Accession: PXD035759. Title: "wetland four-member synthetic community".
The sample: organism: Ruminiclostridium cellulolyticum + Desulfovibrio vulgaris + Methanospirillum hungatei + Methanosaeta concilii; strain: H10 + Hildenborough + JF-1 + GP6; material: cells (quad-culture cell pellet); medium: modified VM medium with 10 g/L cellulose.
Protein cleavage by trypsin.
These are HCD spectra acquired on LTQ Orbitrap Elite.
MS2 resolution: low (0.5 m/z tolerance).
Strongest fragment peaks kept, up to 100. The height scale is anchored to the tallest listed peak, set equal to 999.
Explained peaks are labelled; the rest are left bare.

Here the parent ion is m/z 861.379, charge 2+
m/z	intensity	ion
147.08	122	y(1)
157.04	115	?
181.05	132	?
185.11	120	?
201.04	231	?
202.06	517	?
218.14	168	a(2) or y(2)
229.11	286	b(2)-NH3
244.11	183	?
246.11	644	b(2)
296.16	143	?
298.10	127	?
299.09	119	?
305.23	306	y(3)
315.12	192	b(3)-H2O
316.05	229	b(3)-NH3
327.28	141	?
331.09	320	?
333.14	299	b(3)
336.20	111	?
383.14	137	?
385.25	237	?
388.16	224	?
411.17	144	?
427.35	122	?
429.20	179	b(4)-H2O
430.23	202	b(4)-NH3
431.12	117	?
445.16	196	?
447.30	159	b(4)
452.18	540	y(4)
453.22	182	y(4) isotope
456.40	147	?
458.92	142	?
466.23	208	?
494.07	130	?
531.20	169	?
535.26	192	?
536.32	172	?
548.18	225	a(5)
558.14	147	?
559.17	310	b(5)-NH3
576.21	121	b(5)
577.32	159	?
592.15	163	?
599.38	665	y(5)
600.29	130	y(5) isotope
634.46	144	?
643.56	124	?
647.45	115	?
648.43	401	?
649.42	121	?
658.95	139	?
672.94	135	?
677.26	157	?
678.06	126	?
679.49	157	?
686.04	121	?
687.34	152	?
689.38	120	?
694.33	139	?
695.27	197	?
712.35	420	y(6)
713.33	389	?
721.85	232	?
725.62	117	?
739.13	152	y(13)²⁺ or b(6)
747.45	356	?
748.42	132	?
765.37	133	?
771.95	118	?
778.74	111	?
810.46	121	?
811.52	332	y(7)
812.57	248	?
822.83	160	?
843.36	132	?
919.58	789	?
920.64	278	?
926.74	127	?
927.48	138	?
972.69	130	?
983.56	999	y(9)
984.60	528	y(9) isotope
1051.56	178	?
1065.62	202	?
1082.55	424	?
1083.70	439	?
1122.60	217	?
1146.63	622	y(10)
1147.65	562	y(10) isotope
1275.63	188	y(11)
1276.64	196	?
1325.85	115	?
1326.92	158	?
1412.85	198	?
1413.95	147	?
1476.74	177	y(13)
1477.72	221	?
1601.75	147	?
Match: MNSNEYGDVLFM[Oxidation]SAK - almost certain, 99%
Modified residues: oxidation on M12 | Theoretical neutral mass: 1720.7437 Da | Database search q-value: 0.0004 | Measured neutral mass: 1720.743 Da